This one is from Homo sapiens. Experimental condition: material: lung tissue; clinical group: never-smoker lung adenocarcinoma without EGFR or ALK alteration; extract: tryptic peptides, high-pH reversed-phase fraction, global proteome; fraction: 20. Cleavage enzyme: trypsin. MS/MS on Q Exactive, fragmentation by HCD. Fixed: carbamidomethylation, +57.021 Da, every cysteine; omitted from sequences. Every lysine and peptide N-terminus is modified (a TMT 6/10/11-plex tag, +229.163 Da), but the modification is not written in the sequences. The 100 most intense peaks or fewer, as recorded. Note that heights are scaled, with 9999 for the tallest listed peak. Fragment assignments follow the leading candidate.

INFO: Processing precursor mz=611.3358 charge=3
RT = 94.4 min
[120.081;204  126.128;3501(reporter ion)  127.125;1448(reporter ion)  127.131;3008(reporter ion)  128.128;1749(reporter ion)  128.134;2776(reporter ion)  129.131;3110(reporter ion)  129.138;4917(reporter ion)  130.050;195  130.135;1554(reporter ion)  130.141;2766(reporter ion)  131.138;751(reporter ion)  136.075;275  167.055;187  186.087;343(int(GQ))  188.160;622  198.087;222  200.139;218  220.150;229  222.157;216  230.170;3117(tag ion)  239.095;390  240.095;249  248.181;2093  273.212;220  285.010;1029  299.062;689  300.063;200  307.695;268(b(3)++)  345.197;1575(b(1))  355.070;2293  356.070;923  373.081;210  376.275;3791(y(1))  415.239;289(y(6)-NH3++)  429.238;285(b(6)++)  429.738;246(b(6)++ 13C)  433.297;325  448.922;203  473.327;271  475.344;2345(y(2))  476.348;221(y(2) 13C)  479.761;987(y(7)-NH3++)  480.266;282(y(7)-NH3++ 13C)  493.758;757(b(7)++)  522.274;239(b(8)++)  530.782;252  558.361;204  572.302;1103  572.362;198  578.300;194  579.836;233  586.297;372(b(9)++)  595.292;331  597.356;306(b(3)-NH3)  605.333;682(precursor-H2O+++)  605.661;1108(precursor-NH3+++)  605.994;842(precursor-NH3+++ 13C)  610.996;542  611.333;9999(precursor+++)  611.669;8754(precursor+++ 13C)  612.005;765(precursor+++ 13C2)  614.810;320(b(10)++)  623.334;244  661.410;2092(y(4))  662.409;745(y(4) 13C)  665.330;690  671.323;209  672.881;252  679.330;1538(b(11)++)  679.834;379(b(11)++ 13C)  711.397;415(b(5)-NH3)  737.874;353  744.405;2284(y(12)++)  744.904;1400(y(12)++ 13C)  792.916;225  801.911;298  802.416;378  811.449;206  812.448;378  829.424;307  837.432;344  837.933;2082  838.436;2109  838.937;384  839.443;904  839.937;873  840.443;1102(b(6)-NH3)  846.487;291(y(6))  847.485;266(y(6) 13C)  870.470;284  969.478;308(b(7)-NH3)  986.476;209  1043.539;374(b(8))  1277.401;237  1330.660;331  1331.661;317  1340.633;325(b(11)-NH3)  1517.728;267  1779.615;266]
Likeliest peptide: DLRGGEEGQGEVK
Assignment confidence: 0.99
Mass error: +0.8 ppm
Matched intensity: 74%
Bond coverage: 9 of 12
Order not shown by the fragments: L2-R3, G4-E6